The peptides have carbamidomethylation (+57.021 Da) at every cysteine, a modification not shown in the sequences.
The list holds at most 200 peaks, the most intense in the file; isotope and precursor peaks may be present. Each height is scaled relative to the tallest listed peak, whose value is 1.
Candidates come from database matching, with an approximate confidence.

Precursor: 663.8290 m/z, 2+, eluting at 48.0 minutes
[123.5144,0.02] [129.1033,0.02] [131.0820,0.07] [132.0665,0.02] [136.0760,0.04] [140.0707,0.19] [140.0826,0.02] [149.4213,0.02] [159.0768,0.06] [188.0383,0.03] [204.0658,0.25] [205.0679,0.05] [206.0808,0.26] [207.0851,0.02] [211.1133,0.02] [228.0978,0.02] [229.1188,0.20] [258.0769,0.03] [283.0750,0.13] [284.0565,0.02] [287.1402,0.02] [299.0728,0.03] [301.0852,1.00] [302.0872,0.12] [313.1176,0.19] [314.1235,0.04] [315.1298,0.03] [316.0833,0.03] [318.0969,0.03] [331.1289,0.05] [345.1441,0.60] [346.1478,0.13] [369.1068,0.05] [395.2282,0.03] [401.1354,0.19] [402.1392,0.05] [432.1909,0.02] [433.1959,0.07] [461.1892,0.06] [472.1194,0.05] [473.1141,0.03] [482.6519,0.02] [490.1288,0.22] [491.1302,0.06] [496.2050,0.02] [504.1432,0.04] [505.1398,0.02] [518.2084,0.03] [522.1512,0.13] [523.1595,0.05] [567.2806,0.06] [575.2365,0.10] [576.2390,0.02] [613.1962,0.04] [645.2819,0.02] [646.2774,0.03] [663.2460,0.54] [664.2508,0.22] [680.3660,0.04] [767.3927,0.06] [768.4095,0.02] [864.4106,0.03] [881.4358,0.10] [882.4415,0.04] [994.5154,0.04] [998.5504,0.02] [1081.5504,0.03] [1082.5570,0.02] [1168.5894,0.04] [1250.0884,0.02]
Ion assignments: y1-H2O 129.1033 | a2 131.0820 | b2 159.0768 | b3-H2O 228.0978 | y3 395.2282 | y5 567.2806 | y6 680.3660 | y7 767.3927 | y8-NH3 864.4106 | y8 881.4358 | y8 M+1 882.4415 | y9 994.5154 | y10 1081.5504 | y10 M+1 1082.5570 | y11 1168.5894
Hits:
1. SASSLNSIGDTFK, 0.90
PTMs: none | Elemental formula: C56H91N15O22 | Theoretical neutral mass: 1325.6463 Da | Mass error: -2.2 ppm | Explained intensity: 10% | Cleavages seen: 8 of 12 | Protein: DNA, SC023 (AO090023000905, Q2UGB5) | Specificity: one end was not made by the enzyme

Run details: Species in the dataset: Lathyrus oleraceus and Aspergillus oryzae RIB40. Sample conditions: material: aqueous extract of colonized pea; time: 7 days; medium: whole yellow pea (solid-state fermentation). Enzyme used for proteolysis: trypsin. The peptides were measured on Orbitrap Exploris 480.